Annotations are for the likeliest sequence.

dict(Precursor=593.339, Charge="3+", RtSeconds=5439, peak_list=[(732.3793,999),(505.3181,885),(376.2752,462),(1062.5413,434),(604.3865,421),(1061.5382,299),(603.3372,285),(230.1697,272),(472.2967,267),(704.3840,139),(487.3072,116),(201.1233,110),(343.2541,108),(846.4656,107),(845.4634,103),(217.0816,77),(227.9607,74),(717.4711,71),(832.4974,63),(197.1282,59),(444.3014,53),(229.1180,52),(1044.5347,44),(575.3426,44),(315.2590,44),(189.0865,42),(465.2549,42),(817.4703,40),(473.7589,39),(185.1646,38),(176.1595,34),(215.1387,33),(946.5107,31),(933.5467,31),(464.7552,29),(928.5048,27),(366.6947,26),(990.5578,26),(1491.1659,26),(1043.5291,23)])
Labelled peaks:
- b4+, 732.3793
- y2+, 505.3181
- y1+, 376.2752
- y3+, 604.3865
- b7+, 1061.5382
- b3+, 603.3372
- whole tag, 230.1697
- b2+, 472.2967
- a4+, 704.3840
- y2-H2O+, 487.3072
- internal-DL-CO, 201.1233
- b1+, 343.2541
- b5+ 13C, 846.4656
- b5+, 845.4634
- internal-TD, 217.0816
- y4+, 717.4711
- y5+, 832.4974
- internal-IT-H2O, 197.1282
- a2+, 444.3014
- internal-DL, 229.1180
- a3+, 575.3426
- a1+, 315.2590
- internal-TD-CO, 189.0865
- a5+, 817.4703
- internal-IT, 215.1387
- b6+, 946.5107
- y6+, 933.5467
- b6-H2O+, 928.5048
- b7-H2O+, 1043.5291
Peptide: [+229.1629]-IEMEITDLVEK[+229.1629] (near certain)
Monoisotopic mass: 1776.9949 Da | Cleavages seen: 10 of 10 | Neutral mass: 1776.995 Da | Residues the ladder does not order: none

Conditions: The material is from Drosophila melanogaster. Recorded for this sample: material: embryos; time: 18-24 h after egg laying; extract: anti-HA immunoprecipitation; mixed conditions: BRWD3-HA IP and Oregon-R control IP, 3 replicates each. The digestion used trypsin. Mass spectrometer Orbitrap Fusion, fragmentation HCD.